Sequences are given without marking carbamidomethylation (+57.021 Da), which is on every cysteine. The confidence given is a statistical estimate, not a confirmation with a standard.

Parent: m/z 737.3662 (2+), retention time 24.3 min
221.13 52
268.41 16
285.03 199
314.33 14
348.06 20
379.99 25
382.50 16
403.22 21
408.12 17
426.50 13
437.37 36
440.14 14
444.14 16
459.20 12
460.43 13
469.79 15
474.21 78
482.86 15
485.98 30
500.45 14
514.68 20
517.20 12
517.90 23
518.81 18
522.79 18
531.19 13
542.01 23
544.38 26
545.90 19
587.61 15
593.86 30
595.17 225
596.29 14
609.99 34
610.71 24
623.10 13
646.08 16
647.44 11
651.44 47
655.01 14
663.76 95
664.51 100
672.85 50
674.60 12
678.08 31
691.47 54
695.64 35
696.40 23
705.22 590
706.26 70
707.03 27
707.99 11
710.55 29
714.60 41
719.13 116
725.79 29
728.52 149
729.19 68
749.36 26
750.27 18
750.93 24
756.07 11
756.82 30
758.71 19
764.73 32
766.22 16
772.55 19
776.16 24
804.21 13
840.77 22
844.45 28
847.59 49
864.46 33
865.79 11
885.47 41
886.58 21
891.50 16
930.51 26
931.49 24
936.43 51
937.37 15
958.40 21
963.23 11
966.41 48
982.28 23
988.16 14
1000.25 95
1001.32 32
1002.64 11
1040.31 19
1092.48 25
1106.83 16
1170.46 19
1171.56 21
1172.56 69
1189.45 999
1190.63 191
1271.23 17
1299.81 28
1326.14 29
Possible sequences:
#1 M[Oxidation]HPEVNYIGIER - confident
Modified residues: oxidation on M1
Calculated mass: 1472.7082 Da
Error: +6.5 ppm
Matched intensity: 45%
Bond coverage: 5 of 11
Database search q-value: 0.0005
Protein's organism: Trichococcus patagoniensis
Measured neutral mass: 1472.718 Da
Ions assigned:
285.03 → b2
474.21 → y4
595.17 → y10^2
609.99 → b5
663.76 → y11^2
728.52 → precursor-H2O^2
864.46 → y7
982.28 → b8-H2O
1000.25 → b8
1001.32 → b8 M+1
1092.48 → y9
1171.56 → y10-H2O
1172.56 → y10-NH3
1189.45 → y10
1190.63 → y10 M+1

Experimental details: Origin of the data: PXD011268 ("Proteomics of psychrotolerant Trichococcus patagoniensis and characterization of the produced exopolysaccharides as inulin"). Sample from Trichococcus patagoniensis. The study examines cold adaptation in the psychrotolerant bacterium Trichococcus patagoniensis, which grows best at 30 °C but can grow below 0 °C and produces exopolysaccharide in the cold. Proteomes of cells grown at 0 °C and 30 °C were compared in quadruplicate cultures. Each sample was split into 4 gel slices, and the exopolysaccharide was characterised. Recorded for this sample: strain: DSM 18806T; material: cells; treatment: growth at 30 °C; extract: French press lysate, in-gel tryptic digest; fraction: gel slice c. Proteolysis was carried out with trypsin. Which instrument and fragmentation? LTQ Orbitrap and CID. MS2 resolution: low (0.5 m/z tolerance).